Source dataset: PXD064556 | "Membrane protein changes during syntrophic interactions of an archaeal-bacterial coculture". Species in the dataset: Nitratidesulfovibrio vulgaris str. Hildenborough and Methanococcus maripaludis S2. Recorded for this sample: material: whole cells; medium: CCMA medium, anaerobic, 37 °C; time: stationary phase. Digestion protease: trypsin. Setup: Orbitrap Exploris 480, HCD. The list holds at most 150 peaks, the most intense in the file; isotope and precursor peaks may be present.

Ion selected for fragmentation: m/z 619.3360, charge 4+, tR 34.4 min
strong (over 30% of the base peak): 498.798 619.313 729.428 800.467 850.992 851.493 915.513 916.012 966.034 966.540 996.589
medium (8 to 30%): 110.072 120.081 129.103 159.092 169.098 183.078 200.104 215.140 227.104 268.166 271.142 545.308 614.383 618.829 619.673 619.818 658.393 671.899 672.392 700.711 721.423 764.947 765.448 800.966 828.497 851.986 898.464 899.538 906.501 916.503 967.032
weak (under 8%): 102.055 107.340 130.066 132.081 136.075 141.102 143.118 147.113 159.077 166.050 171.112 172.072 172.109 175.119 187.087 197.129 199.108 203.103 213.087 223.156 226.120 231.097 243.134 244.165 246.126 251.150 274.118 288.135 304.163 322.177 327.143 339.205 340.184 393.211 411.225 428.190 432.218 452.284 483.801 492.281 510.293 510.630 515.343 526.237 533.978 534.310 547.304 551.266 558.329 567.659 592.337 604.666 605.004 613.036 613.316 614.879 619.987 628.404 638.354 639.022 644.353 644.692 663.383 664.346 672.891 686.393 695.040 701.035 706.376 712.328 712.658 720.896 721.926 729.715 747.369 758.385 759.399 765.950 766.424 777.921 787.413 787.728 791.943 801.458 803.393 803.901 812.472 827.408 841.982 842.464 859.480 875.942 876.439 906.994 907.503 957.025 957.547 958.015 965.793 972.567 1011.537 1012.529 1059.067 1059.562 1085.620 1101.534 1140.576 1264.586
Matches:
1) AQASWTETASVDIEKVKDAIRR, almost certain, 99%
PTMs: none
Molecular formula: C106H176N32O36
Monoisotopic mass: 2473.2925 Da
Backbone bonds with an ion: 13 of 21
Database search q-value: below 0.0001
Marked peaks:
y1 175.12
y4 515.34
y10^2+ 614.38
y11^2+ 671.90
y12^2+ 721.42
y13^2+ 764.95
y13^3+ 510.29
y14^2+ 800.47
y14^3+ 533.98
y15^2+ 850.99
y15^3+ 567.66
y16^2+ 915.51
y17^2+ 966.03
y17^3+ 644.35
y18^2+ 1059.07
y18^3+ 706.38
b2 200.10
b3 271.14
y11-NH3^2+ 663.38
y14-NH3^2+ 791.94
y15-H2O^2+ 841.98
y15-NH3^2+ 842.46
y16-H2O^2+ 906.50
y17-H2O^2+ 957.03
b2-NH3 183.08
b5-H2O 526.24
a2 172.11
imm(E) 102.06
imm(W) 159.09
y13^3+ iso1 510.63
y14^3+ iso1 534.31
y10^2+ iso1 614.88
y17^3+ iso1 644.69
y12^2+ iso1 721.93
y13^2+ iso1 765.45
y13^2+ iso2 765.95
y14^2+ iso1 800.97
y15^2+ iso1 851.49
y16^2+ iso1 916.01
y17^2+ iso1 966.54
y18^2+ iso1 1059.56
Looks chimeric with: ELPAVAILQER [z=2] - b2 243.13, y2 304.16, b4 411.23, y3 432.22, y4 545.31, y5 658.39, y6 729.43, y7 828.50, y8 899.54, y9 996.59